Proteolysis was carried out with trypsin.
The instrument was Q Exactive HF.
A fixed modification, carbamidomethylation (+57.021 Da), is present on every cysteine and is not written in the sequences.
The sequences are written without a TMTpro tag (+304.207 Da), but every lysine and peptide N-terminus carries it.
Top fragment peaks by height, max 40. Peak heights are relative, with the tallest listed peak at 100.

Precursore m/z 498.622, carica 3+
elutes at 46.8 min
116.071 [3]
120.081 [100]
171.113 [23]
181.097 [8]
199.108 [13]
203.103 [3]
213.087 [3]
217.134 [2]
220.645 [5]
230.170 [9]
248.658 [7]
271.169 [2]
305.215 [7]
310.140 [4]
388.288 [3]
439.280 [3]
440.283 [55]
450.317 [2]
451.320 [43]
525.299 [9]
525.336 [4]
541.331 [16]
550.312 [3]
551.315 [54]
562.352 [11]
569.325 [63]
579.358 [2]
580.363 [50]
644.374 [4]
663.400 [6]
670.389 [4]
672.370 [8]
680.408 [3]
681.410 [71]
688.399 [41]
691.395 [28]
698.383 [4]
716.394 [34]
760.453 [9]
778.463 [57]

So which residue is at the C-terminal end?
Lysine, i.e. K.

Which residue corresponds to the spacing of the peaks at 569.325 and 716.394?
The residue mass of phenylalanine (F) is 147.068, which matches the gap of 147.069.

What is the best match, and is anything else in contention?
YTFPTEK, 99%

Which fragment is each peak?
120.081	imm. F
171.113	int(PT-CO)
181.097	int(PT-H2O)
199.108	int(PT)
305.215	tag ion
440.283	a(1)
451.320	y(1)
541.331	a(2)
551.315	b(2)-H2O
562.352	y(2)-H2O
569.325	b(2)
580.363	y(2)
663.400	y(3)-H2O
681.410	y(3)
688.399	a(3)
698.383	b(3)-H2O
716.394	b(3)
760.453	y(4)-H2O
778.463	y(4)

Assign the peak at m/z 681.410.
The ion y(3) accounts for m/z 681.410: the last 3 residues (TEK), charge 1+.

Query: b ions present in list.
b2 and b3.

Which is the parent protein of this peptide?
Guanine deaminase (Gda, Q9WTT6), residues 106 to 112.

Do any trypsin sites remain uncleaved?
It has none.